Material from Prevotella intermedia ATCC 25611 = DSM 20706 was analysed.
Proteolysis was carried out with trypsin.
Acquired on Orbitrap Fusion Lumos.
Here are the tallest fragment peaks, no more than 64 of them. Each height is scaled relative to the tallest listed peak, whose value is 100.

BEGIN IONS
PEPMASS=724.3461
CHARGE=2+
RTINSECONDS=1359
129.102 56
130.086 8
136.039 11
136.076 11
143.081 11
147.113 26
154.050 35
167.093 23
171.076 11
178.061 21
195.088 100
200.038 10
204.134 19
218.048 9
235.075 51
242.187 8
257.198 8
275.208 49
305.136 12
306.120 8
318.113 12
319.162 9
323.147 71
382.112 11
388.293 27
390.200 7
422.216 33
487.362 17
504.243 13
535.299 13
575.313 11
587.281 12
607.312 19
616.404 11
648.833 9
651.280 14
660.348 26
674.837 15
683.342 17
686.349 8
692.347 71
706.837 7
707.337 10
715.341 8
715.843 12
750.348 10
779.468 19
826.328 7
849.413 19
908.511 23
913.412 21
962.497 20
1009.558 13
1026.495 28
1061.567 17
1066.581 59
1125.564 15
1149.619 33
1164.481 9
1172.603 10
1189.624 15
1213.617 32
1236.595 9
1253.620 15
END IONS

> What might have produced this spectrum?
#1 SM[Oxidation]M[Oxidation]GTEYEVIKK, probability 99%

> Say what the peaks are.
y1-H2O+ = 129.102, y1-NH3+ = 130.086, Y immonium = 136.076, y1+ = 147.113, b2-CH4SO+ = 171.076, b2+ = 235.075, y2-H2O+ = 257.198, y2+ = 275.208, b3-CH4SO+ = 318.113, b3+ = 382.112, y3+ = 388.293, y4+ = 487.362, y10-CH4SO++ = 575.313, y10++ = 607.312, y5+ = 616.404, p-CH4SO++ = 692.347, p-H2O++ = 715.341, p-H2O++ 13C = 715.843, y6+ = 779.468, y7+ = 908.511, y8+ = 1009.558, y9+ = 1066.581, y10-CH4SO+ = 1149.619, y10+ = 1213.617

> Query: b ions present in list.
b2 and b3.

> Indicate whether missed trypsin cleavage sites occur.
1, C-terminal to K11.

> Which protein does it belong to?
Heme-binding protein HmuY (CLI71_01160, A0A2A6EHU9), residues 75 to 86; number of other genes with the same peptide: 1.

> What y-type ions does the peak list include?
y1, y2, y3, y4, y5, y6, y7, y8, y9 and y10.